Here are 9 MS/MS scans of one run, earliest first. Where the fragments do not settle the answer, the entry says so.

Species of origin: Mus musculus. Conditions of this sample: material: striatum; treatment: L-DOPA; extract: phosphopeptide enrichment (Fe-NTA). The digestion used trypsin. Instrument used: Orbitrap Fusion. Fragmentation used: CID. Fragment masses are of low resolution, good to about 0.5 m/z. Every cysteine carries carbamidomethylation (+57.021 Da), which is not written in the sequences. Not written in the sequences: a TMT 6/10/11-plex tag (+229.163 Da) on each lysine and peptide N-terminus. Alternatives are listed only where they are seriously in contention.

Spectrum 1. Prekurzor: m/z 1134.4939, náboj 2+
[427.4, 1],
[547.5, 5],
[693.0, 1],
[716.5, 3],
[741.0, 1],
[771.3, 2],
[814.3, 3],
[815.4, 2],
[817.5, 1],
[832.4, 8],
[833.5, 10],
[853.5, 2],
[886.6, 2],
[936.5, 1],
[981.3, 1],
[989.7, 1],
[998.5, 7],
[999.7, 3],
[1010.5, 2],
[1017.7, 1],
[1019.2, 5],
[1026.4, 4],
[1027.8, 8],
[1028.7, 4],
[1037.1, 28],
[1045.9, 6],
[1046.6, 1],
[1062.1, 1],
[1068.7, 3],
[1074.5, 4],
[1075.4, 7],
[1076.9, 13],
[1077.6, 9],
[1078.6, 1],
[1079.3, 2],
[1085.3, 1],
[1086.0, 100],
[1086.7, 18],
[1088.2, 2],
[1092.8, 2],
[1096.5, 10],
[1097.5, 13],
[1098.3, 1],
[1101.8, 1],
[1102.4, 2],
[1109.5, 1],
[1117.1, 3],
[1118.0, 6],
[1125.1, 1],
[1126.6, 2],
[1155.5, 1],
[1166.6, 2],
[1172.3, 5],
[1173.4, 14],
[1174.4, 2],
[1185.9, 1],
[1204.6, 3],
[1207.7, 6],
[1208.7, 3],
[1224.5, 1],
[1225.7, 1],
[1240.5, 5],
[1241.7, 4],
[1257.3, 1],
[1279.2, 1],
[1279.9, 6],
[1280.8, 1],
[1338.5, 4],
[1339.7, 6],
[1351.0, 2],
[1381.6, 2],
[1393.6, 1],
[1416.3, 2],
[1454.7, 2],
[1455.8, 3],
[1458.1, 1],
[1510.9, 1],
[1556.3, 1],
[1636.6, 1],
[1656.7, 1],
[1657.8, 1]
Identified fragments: y4 = 547.5, y7 +PTS = 832.4, y9 +PS(ph) = 1096.5, b5 = 814.3, b8 +TEQ = 1172.3, y9-H3PO4 = 998.5, y10-H3PO4 = 1126.6, y10-NH3 = 1207.7, b5-H3PO4 = 716.5, b6-H3PO4 = 817.5, b7-H2O = 1026.4, b8-H3PO4 = 1074.5, b10-H3PO4 = 1338.5, prec-H3PO4++ = 1086.0, y9-H3PO4 13C = 999.7, y10-NH3 13C = 1208.7
Possible peptides:
  S(ph)QSSDTEQPS(ph)PTSGGGK (likely)
  SQS(ph)SDTEQPS(ph)PTSGGGK (unlikely)
  S(ph)QSSDTEQPSPTS(ph)GGGK (unlikely)
  SQSS(ph)DTEQPS(ph)PTSGGGK (unlikely)
Too few site-determining ions to place the modification firmly.
Protein match: Eukaryotic translation initiation factor 4B (Eif4b, Q8BGD9)

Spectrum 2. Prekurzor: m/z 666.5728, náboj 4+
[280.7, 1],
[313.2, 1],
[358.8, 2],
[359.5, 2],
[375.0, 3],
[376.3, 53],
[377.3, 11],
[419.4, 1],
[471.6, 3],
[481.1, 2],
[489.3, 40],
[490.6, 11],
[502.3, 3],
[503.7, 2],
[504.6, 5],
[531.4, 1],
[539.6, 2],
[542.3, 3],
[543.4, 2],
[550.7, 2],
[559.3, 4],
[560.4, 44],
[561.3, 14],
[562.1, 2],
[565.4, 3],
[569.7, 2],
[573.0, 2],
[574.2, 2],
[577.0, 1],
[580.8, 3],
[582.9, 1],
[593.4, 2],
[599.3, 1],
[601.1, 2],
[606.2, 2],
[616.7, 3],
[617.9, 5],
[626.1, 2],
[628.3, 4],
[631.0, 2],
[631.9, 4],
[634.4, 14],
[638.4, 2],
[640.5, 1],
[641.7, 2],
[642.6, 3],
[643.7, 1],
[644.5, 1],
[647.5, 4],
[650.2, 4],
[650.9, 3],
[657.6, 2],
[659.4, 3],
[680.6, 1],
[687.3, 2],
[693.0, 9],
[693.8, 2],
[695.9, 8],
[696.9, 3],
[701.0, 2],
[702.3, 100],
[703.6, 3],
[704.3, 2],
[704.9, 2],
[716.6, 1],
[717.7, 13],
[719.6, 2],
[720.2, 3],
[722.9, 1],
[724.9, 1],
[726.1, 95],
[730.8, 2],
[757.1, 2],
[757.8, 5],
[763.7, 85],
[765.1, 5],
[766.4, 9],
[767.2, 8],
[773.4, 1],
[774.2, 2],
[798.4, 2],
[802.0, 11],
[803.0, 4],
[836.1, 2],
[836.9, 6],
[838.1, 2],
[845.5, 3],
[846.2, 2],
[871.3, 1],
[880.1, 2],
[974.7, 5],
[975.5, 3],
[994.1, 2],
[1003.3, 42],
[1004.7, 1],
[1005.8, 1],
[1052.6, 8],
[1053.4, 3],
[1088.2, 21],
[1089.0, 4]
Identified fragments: y1 +K = 376.3, y2 +L = 489.3, y3 +A = 560.4, y4 +V = 659.4, b11++ = 702.3, b12++ +E = 766.4, b13++ +A = 802.0, b14++ +S = 845.5, b19++ = 1003.3, b20++ +V = 1052.6, b21++ +A = 1088.2, b11-H2O++ = 693.0, b12-H3PO4++ = 717.7, y1 13C = 377.3, y3 13C = 561.3
Possible peptides:
  NHPGSDTS(ph)PEAEASSGGGGVALK (likely)
  NHPGSDT(ph)SPEAEASSGGGGVALK (unlikely)
Too few site-determining ions to place the modification firmly.
Protein match: Large neutral amino acids transporter small subunit 2 (Slc7a8, Q9QXW9)

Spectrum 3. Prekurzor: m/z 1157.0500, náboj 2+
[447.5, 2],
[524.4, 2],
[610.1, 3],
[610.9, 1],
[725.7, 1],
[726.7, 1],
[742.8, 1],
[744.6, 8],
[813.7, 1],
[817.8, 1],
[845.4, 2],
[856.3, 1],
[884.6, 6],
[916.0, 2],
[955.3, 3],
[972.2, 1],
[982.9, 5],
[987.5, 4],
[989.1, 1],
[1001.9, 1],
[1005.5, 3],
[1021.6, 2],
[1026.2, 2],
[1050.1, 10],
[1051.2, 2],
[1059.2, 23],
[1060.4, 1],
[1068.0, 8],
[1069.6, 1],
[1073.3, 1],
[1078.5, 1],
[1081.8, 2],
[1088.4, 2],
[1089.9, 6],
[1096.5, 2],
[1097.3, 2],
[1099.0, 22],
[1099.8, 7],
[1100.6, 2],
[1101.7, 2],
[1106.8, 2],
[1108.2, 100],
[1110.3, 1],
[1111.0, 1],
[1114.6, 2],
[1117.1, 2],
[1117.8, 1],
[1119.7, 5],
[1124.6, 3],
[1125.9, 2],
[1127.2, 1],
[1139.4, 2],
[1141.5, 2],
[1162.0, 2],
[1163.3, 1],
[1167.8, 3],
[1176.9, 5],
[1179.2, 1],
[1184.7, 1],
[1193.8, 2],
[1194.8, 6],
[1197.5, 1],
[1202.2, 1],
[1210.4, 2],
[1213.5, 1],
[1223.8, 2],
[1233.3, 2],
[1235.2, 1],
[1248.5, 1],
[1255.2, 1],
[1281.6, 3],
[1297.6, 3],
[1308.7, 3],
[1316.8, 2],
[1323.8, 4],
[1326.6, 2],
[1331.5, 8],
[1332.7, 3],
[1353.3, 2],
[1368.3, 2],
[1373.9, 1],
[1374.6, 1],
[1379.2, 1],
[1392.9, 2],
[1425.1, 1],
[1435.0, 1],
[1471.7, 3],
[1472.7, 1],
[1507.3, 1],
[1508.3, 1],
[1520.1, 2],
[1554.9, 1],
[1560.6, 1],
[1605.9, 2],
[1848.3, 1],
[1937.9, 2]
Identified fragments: y5 = 744.6, y7 +AS(ph) = 982.9, y9 +PD = 1194.8, y10 +N = 1308.7, b7 = 1005.5, b8 +N = 1119.7, b10 +PD = 1331.5, b16 = 1937.9, y7-H3PO4 = 884.6, y9-H2O = 1176.9, y11-H3PO4 = 1323.8, b7-H2O = 987.5, b12-H3PO4 = 1471.7, prec-H3PO4++ = 1108.2, b10 13C = 1332.7, b12-H3PO4 13C = 1472.7
Possible peptides:
  SHSS(ph)PSLNPDAS(ph)PVTAK (likely)
  SHS(ph)SPSLNPDAS(ph)PVTAK (unlikely)
  S(ph)HSSPSLNPDAS(ph)PVTAK (unlikely)
  SHSSPS(ph)LNPDAS(ph)PVTAK (unlikely)
Too few site-determining ions to place the modification firmly.
Protein match: PH and SEC7 domain-containing protein 3 (Psd3, Q2PFD7)

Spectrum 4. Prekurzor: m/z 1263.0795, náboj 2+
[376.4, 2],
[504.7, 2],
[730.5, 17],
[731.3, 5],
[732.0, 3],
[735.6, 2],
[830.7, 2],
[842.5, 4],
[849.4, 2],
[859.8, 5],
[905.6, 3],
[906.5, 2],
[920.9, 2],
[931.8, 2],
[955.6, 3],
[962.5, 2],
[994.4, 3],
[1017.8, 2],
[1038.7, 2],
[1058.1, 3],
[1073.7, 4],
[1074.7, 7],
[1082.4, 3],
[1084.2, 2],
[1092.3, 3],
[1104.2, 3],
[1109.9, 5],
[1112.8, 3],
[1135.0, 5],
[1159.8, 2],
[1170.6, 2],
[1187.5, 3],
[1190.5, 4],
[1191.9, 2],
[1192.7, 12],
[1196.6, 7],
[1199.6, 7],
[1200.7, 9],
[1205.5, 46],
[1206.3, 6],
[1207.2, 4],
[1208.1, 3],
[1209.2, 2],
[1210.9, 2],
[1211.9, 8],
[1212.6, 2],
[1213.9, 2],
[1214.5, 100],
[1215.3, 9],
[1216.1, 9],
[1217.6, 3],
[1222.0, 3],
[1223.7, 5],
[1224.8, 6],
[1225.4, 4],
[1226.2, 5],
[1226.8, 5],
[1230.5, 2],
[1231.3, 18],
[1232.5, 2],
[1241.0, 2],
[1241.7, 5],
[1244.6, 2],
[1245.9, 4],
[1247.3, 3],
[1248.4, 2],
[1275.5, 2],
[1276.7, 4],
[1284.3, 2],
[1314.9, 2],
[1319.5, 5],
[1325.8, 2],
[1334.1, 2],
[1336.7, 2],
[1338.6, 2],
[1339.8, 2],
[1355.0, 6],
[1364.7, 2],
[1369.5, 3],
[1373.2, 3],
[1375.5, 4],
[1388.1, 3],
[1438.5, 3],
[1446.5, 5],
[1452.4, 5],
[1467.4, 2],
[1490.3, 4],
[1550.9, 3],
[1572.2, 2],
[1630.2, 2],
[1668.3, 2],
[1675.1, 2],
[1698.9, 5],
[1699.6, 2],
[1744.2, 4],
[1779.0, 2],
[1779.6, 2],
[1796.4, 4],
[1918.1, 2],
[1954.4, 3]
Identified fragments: y1 +K = 376.4, y4 +PEQ = 730.5, y7 +ITE = 1073.7, y12 = 1550.9, b11 = 1452.4, y5-NH3 = 842.5, b10-H2O = 1319.5, prec-H3PO4++ = 1214.5
Possible peptides:
  SS(ph)PAYCTSSSDITEPEQK (unlikely)
  S(ph)SPAYCTSSSDITEPEQK (unlikely)
  SSPAYCT(ph)SSSDITEPEQK (unlikely)
  SSPAYCTS(ph)SSDITEPEQK (unlikely)
Too few site-determining ions to place the modification firmly.

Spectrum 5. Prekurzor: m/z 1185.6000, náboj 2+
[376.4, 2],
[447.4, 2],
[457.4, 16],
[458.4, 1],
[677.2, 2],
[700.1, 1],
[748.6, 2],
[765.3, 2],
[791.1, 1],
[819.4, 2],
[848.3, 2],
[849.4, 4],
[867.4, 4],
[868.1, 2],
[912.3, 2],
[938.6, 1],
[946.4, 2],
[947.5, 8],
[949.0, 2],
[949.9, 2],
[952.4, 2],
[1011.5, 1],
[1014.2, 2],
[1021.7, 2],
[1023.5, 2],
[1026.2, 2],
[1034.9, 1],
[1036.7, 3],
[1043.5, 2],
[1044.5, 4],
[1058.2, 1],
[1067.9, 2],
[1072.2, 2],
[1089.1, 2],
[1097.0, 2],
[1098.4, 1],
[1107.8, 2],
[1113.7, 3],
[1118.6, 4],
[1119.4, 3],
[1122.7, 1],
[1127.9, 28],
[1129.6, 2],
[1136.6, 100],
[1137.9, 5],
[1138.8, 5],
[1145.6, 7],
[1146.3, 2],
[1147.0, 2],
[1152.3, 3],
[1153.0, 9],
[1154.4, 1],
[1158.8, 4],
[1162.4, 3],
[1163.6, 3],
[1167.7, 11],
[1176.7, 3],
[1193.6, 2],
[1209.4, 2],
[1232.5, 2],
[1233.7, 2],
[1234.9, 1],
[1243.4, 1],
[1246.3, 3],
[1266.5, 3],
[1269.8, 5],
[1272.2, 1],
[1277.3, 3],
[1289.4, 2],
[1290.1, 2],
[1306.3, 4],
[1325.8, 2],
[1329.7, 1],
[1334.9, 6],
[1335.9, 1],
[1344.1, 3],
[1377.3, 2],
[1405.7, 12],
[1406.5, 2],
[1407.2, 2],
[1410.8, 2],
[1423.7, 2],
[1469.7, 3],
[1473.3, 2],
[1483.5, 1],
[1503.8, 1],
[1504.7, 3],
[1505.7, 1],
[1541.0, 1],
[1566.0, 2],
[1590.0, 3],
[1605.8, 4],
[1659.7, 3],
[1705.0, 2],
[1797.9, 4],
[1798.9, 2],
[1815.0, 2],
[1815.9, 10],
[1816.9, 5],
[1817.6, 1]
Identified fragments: y5 = 748.6, y11 = 1334.9, y12 +A = 1405.7, y13 +V = 1504.7, y16 +PLT = 1815.9, b8 = 1036.7, y8-H2O = 1044.5, y16-H2O = 1797.9, b3-H3PO4 = 457.4, b6-H2O = 848.3, b7-H3PO4 = 867.4, b8-H3PO4 = 938.6, y7 or b7-H2O = 947.5, prec-H3PO4++ = 1136.6, b3-H3PO4 13C = 458.4, y11 13C = 1335.9, y13 13C = 1505.7, y16-H2O 13C = 1798.9, y16 13C = 1816.9
Possible peptides:
  TGS(ph)PLTVATGNDQAATEAK (probable)
  T(ph)GSPLTVATGNDQAATEAK (unlikely)
Too few site-determining ions to place the modification firmly.
Monoisotopic mass: 2369.1881 Da | Cleavages seen: 5 of 18 | Protein match: SH3-containing GRB2-like protein 3-interacting protein 1 (Sgip1, Q8VD37)

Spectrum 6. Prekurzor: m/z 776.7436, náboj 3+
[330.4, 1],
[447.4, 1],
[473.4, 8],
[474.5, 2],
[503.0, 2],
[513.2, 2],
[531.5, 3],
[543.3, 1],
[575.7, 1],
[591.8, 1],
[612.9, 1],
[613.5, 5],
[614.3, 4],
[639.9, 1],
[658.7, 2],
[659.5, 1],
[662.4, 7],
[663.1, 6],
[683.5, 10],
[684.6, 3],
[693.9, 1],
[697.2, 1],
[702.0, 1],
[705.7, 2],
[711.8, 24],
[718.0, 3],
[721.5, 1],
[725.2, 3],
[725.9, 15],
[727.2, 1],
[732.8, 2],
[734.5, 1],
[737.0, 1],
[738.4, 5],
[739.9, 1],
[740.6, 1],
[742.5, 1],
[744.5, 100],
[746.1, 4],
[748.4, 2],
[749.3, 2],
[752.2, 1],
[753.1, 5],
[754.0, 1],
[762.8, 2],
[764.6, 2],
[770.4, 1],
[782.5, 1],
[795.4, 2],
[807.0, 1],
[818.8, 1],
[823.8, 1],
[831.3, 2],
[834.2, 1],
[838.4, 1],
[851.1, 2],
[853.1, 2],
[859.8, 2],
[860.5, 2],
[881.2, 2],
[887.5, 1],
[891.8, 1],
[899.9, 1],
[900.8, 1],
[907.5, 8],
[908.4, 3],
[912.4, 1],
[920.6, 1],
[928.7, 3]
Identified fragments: y2 +PK = 473.4, y4 +PI = 683.5, y9++ = 662.4, y10++ +S(ph) = 746.1, y9-H3PO4++ = 613.5, prec-H3PO4+++ = 744.5, y2 13C = 474.5, y4 13C = 684.6
Possible peptides:
  TSLPPIS(ph)PGRYS(ph)PIPK (likely)
  TSLPPIS(ph)PGRY(ph)SPIPK (unlikely)
Too few site-determining ions to place the modification firmly.
Protein match: Disks large homolog 2 (Dlg2, Q91XM9)

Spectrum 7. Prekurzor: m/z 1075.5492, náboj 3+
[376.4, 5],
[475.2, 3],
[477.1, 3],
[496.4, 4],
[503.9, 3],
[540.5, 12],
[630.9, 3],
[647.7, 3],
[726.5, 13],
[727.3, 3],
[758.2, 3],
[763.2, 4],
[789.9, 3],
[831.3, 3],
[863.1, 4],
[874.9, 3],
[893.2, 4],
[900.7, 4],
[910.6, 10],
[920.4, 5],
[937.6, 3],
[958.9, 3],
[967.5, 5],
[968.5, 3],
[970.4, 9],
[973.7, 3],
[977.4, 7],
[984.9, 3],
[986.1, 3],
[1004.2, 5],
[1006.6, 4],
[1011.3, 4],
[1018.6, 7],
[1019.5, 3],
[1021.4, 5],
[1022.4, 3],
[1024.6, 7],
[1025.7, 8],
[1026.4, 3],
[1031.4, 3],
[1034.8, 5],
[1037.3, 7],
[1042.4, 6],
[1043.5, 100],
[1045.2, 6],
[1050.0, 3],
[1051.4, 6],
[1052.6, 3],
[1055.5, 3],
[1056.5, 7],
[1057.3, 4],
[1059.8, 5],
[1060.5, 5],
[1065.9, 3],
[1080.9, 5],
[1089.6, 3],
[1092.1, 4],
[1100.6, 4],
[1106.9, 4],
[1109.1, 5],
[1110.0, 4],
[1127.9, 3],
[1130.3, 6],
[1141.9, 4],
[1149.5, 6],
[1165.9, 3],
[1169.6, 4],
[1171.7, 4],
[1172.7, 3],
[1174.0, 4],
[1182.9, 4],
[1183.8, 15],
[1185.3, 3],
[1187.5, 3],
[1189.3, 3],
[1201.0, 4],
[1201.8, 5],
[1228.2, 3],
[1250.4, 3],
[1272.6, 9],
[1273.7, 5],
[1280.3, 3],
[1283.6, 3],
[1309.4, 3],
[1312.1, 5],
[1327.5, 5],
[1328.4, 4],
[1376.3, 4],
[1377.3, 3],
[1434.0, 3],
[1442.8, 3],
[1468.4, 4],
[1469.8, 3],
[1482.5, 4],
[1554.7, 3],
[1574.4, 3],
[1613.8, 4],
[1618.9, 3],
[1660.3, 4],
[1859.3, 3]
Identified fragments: y1 +K = 376.4, y2 +V = 475.2, y5 +PGP = 726.5, y7 +PS = 910.6, y8 +G = 967.5, y9 +G = 1024.6, y10 +F = 1171.7, y11 +T = 1272.6, y13 +GL = 1442.8, y27++ = 1469.8, b3 +GPR = 540.5, b8 = 1089.6, b16++ = 920.4, b8-H3PO4++ = 496.4, b21-H3PO4++ = 1109.1, b23-H3PO4++ = 1201.0, y5 13C = 727.3, y8 13C = 968.5, y10 13C = 1172.7, y11 13C = 1273.7
Possible peptides:
  GPRPGS(ph)LDYSSGEGLGLTFGGPSPGPVK (possible)
  GPRPGSLDYSS(ph)GEGLGLTFGGPSPGPVK (unlikely)
  GPRPGSLDYS(ph)SGEGLGLTFGGPSPGPVK (unlikely)
Too few site-determining ions to place the modification firmly.
Protein match: SH3 and multiple ankyrin repeat domains protein 3 (Shank3, Q4ACU6)

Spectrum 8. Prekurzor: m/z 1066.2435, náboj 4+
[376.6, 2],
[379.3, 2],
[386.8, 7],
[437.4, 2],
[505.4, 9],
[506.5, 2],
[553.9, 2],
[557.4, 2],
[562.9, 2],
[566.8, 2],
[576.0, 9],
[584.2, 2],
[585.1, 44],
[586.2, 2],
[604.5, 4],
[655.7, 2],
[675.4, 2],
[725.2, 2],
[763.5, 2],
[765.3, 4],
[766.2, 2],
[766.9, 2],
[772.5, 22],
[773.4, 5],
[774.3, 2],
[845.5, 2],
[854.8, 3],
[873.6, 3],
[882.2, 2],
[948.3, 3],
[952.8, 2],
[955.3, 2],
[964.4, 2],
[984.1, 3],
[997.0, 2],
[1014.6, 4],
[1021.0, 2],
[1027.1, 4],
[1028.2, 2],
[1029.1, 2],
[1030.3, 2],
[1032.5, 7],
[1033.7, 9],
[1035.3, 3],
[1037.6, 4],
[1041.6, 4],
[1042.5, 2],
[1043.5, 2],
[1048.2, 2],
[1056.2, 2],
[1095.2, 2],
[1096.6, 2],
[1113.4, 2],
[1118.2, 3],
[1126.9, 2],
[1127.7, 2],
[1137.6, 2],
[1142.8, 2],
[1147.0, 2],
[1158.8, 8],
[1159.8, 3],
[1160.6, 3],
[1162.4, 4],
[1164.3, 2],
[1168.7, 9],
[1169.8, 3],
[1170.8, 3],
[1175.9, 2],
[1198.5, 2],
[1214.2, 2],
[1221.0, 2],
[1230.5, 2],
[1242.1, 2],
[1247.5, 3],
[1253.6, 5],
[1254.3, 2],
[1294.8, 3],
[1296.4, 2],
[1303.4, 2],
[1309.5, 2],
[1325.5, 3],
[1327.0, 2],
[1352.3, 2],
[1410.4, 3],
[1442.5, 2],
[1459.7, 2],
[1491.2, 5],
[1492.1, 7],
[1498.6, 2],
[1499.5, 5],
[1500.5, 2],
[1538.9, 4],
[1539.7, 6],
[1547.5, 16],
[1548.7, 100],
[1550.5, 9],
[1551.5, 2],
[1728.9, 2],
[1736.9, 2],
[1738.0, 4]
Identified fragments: y2 +EK = 505.4, y3 +V = 604.5, y4 +A = 675.4, y5 +P = 772.5, y6 +T = 873.6, y6++ = 437.4, y9 +PPT = 1168.7, y9++ = 585.1, b22++ = 1294.8, b23++ +D = 1352.3, b25++ +DY = 1491.2, y9-H2O++ = 576.0, b23-H3PO4++ = 1303.4, b27-H3PO4++ or b26++ = 1547.5, y2 13C = 506.5, y5 13C = 773.4, y9 13C = 1169.8
Possible peptides:
  GHDLS(ph)PLASDILTNTSGS(ph)MDEGDDYLPPTTPAVEK (unlikely)
  GHDLS(ph)PLASDILTNTS(ph)GSMDEGDDYLPPTTPAVEK (unlikely)
  GHDLS(ph)PLASDILTNT(ph)SGSMDEGDDYLPPTTPAVEK (unlikely)
  GHDLSPLAS(ph)DILTNTS(ph)GSMDEGDDYLPPTTPAVEK (unlikely)
Too few site-determining ions to place the modification firmly.

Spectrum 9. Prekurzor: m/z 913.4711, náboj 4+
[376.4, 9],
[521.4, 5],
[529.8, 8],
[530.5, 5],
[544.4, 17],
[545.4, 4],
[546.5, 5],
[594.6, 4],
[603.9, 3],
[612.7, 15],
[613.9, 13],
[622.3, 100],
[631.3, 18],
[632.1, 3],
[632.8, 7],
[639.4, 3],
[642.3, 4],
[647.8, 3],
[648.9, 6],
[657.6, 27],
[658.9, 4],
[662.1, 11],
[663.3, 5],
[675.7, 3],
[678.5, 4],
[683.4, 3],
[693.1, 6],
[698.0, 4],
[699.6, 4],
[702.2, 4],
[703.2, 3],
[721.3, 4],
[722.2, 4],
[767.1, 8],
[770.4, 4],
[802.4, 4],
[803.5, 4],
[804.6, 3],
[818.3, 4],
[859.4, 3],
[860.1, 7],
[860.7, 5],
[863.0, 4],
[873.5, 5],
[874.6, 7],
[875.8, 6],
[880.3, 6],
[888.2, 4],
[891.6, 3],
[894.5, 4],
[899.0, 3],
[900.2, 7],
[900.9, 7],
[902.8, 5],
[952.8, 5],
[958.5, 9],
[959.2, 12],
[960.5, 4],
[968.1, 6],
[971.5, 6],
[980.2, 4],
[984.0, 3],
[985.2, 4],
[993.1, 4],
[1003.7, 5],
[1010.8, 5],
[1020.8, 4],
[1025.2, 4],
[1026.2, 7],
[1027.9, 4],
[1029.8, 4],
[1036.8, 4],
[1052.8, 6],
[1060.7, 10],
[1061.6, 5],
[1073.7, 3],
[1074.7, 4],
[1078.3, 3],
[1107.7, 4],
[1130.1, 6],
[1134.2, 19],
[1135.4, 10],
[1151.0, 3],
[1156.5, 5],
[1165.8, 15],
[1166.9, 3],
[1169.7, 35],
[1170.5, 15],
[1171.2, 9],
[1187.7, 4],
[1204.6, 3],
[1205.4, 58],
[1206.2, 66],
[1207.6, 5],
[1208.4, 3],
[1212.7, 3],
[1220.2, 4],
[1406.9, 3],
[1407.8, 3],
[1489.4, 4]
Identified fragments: y1 +K = 376.4, y3 +PA = 544.4, y4 +S = 631.3, y6 +TA = 803.5, y9++ +PAS = 529.8, y12++ +APS = 657.6, b4 = 622.3, b5 +V = 721.3, b19++ = 1060.7, b20++ +F = 1134.2, b21++ +A = 1169.7, b22++ +A = 1205.4, b17-H2O++ = 958.5, y3 13C = 545.4, y4 13C = 632.1
Possible peptides:
  GAS(ph)PVPESSLTADLLSVDAFAAPSPASTASPAK (possible)
  GASPVPESSLTADLLS(ph)VDAFAAPSPASTASPAK (unlikely)
  GASPVPES(ph)SLTADLLSVDAFAAPSPASTASPAK (unlikely)
  GASPVPESS(ph)LTADLLSVDAFAAPSPASTASPAK (unlikely)
Too few site-determining ions to place the modification firmly.